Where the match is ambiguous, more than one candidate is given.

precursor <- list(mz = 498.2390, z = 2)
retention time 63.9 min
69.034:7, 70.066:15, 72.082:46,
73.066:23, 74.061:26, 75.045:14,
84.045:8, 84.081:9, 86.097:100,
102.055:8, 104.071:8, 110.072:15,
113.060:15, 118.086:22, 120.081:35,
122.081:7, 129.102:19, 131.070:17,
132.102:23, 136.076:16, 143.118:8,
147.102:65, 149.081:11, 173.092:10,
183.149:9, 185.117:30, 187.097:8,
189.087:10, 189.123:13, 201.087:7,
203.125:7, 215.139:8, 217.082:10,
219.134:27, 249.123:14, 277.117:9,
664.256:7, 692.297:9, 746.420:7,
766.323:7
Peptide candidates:
#1 FEDGSQLTV, 98%
Modified residues: none | Calculated monoisotopic mass: 994.4607 Da | Precursor error: +2.7 ppm | Protein's organism: Homo sapiens | Order taken from the database: F1-E2, D3-Q6
Peak identities:
imm. L/I: 86.097
imm. V: 72.082
imm. F: 120.081
y2: 219.134
imm. T: 74.061
y1: 118.086
a2: 249.123
b2: 277.117
imm. E: 102.055
imm. E-18: 84.045
b6: 664.256

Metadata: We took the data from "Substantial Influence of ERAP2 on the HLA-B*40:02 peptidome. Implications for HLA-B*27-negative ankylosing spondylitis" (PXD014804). Sample from Homo sapiens. Recorded for this sample: strain: HMy2.C1R transfected with HLA-B*40:02; material: B lymphoblastoid cells; extract: HLA class I-bound peptides (W6/32 immunoaffinity, acid elution). These peptides were analyzed without prior protease digestion. Fragmentation by HCD; spectra measured on Q Exactive.